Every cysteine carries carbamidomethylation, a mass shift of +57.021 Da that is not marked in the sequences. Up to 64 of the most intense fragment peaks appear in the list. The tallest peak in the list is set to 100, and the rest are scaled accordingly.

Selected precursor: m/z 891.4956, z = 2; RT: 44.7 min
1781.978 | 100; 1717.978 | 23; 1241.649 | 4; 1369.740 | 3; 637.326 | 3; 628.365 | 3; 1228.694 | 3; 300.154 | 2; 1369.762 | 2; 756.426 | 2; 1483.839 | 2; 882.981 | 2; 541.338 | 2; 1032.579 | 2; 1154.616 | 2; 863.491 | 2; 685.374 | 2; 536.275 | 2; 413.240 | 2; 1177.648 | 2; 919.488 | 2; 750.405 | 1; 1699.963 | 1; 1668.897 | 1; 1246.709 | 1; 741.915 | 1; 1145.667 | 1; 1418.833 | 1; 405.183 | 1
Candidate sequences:
1. LGELKSGAYLLTLEM[Oxidation]K [confident]
PTMs: oxidation on M15; Molecular formula: C80H136N18O25S; Monoisotopic mass: 1780.9645 Da; Matched intensity: 83%; Backbone bonds with an ion: 10 of 15; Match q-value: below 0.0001; Stretches of unproven order: G2-E3, G7-A8, L13-K16
Peak labels: {"y_4": 536.275, "y_5": 637.326, "y_6": 750.405, "y_7": 863.491, "y_10": 1154.616, "y_11": 1241.649, "y_12": 1369.740, "y_12(2+)": 685.374, "y_13(2+)": 741.915, "y_15": 1668.897, "b_3": 300.154, "b_4": 413.240, "b_5": 541.338, "b_6": 628.365, "b_8": 756.426, "b_9": 919.488, "b_10": 1032.579, "b_11": 1145.667, "b_12": 1246.709, "y_3-H2O": 405.183, "y_11-CH4SO": 1177.648, "y_13-CH4SO": 1418.833, "b_12-H2O": 1228.694, "p-NH3(2+)": 882.981, "p": 1781.978}

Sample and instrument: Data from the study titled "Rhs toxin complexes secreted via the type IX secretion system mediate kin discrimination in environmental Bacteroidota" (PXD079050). Material from Chryseobacterium nematophagum was analysed. The sample: material: culture supernatant (secreted proteins); genotype: wild type; time: overnight culture; extract: TCA precipitation. Protein digestion was performed with trypsin. For these measurements the instrument was timsTOF HT.